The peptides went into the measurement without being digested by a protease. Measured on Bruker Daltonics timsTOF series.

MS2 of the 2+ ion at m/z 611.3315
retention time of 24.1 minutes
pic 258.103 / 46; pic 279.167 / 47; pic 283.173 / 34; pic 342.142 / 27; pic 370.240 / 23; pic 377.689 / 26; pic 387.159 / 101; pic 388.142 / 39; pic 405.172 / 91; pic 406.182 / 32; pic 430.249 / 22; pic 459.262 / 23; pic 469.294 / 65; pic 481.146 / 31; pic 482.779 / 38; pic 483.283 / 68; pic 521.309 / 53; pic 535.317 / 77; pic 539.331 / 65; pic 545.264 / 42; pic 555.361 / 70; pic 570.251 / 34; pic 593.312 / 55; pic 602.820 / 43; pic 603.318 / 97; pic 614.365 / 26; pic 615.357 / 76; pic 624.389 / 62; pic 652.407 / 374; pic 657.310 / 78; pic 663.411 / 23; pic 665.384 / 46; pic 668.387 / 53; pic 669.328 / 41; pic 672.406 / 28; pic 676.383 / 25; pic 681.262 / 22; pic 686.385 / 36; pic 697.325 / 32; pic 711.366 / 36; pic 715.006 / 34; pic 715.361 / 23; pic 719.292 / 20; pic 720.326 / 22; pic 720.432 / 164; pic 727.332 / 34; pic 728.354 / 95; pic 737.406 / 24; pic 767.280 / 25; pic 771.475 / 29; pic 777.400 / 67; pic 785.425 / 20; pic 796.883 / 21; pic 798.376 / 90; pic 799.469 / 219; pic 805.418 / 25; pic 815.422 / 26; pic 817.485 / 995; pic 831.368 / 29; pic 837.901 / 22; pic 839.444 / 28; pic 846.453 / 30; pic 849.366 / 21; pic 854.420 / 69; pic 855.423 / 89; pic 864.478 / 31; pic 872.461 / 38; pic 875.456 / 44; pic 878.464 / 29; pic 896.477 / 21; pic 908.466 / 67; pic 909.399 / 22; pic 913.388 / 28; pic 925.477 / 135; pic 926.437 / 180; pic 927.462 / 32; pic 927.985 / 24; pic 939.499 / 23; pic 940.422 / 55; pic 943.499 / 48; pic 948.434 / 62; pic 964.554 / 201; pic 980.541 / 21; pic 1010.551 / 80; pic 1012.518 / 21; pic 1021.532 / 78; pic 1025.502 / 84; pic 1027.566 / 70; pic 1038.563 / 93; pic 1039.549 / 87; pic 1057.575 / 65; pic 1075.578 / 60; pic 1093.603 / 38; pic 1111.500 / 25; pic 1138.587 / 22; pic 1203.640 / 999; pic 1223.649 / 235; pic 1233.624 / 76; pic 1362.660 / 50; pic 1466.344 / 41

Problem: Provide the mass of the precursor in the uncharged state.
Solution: Computed: 1220.648 Da. Method: (m/z − 1.00728) × 2.

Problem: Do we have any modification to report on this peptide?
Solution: Modifications to report: none.

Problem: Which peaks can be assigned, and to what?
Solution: y8+ at 817.485; y9+ at 964.554; y7+ at 720.432; b9-H2O+ at 925.477; b3-H2O+ at 387.159; b10-H2O+ at 1038.563; b3+ at 405.172; b8-NH3+ at 855.423; b10-NH3+ at 1039.549; y5+ at 535.317; internal PGKGKA at 539.331; y10-H2O+ at 1075.578; y2+ at 279.167; b2+ at 258.103; precursor-NH3++ at 602.820; b6-H2O+ at 669.328; b3-NH3+ at 388.142; y9++ at 482.779; b8+ at 872.461; b7-NH3+ at 727.332; internal PGK at 283.173; b3+ iso1 at 406.182; internal GKAL at 370.240; y6+ at 663.411

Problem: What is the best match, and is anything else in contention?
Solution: QEFPGKGKALF [0.99]